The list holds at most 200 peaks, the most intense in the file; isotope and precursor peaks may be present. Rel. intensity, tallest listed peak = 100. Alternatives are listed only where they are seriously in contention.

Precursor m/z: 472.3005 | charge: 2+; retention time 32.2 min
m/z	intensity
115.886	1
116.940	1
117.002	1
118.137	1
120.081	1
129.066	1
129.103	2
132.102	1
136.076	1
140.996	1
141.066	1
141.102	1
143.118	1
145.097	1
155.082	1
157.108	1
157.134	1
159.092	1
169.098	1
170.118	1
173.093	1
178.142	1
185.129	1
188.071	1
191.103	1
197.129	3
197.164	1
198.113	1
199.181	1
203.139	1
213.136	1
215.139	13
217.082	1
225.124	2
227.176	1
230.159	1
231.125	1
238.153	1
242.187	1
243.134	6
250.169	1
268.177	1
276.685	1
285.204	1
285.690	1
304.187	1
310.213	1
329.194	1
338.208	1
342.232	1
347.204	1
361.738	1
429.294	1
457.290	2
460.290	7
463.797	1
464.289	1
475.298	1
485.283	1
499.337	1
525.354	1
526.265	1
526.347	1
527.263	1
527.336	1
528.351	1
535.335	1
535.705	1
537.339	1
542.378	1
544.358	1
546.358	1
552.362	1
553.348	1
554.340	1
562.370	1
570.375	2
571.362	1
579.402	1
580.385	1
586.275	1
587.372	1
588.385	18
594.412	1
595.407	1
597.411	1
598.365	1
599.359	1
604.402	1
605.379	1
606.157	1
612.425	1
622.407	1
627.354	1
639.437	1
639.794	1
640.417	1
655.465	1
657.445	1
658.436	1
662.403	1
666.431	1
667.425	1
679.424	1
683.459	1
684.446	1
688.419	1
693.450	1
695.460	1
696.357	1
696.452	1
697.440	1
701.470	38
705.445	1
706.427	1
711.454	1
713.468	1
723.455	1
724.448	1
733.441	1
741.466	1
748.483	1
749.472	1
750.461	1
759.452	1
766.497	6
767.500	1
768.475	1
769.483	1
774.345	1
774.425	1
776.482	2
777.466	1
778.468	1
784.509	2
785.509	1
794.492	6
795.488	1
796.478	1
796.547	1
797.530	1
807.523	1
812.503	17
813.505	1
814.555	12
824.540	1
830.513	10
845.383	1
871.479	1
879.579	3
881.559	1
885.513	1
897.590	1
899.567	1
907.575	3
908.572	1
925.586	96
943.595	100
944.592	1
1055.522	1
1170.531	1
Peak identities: 132.102 y1, 185.129 y2-H2O, 203.139 y2, 215.139 a2, 225.124 b2-H2O, 243.134 b2, 285.690 y5-H2O++, 304.187 y3, 329.194 internal-RTA, 338.208 b3-H2O, 342.232 y6-H2O++, 457.290 internal-KRTA, 460.290 y4, 499.337 internal-LKRT, 570.375 y5-H2O, 571.362 y5-NH3, 588.385 y5, 612.425 a5, 622.407 b5-H2O, 640.417 b5, 683.459 y6-H2O, 684.446 y6-NH3, 701.470 y6, 713.468 a6, 723.455 b6-H2O, 741.466 b6, 784.509 a7, 785.509 a7 13C, 794.492 b7-H2O, 795.488 b7-H2O 13C, 796.547 y7-H2O, 797.530 y7-NH3, 812.503 b7, 813.505 b7 13C, 814.555 y7, 943.595 precursor, 944.592 precursor 13C
Interpretation: ELLKRTAL (confidence 0.99)
Mods: none
Theoretical neutral mass: 942.5862 Da
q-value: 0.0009
From protein: Origin recognition complex subunit 4 (ORC4, O43929)
Residues: 49-56
Protein's organism: Homo sapiens
Measured neutral mass: 942.586 Da
Order not fixed by the main ion series: none

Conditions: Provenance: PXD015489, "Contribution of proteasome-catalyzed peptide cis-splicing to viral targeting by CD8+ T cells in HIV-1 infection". Biological source: Homo sapiens. Sample conditions: strain: C8166; material: T cell line cells; treatment: uninfected; extract: HLA class I-bound peptides (W6/32 immunoprecipitation). Digestion protocol: none (no protease). What were the spectra measured on? Orbitrap Fusion Lumos.